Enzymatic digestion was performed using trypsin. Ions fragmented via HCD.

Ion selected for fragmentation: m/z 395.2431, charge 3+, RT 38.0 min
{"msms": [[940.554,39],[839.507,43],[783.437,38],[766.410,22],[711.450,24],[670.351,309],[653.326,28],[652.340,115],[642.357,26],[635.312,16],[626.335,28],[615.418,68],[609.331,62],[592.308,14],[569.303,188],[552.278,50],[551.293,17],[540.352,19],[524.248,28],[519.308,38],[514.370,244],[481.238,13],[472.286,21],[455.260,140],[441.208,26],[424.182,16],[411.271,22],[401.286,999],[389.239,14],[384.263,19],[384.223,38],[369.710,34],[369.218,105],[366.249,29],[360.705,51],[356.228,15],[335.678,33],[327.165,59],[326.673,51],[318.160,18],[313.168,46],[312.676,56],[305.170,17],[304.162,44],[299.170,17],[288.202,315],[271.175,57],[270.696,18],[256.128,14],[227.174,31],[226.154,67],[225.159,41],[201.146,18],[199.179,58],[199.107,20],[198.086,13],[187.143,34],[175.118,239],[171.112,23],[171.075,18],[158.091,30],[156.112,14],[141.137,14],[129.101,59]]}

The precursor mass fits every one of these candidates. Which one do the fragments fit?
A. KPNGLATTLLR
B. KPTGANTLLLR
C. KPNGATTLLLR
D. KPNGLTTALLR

The peptide is KPTGANTLLLR (B). Matched b and y ions: 6 for A, 13 for B, 11 for C and 6 for D.

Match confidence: 0.99
Fragment matches:
158.091,y(1)-NH3
171.112,int. PT-CO
175.118,y(1)
199.107,int. PT
199.179,int. LL-CO
201.146,y(3)(2+)
226.154,b(2)
227.174,int. LL
256.128,int. PTG
271.175,y(2)-NH3
288.202,y(2)
326.673,b(7)-H2O(2+)
327.165,b(7)-NH3(2+)
335.678,b(7)(2+)
356.228,y(6)-H2O(2+)
384.223,b(4)
384.263,y(3)-NH3
389.239,precursor-H2O(3+)
401.286,y(3)
441.208,int. PTGAN
455.260,b(5)
514.370,y(4)
519.308,y(10)-H2O(2+)
551.293,b(6)-H2O
552.278,b(6)-NH3
569.303,b(6)
615.418,y(5)
642.357,a(7)
652.340,b(7)-H2O
653.326,b(7)-NH3
670.351,b(7)
711.450,y(6)-H2O
766.410,b(8)-NH3
783.437,b(8)
839.507,y(8)-H2O
940.554,y(9)-H2O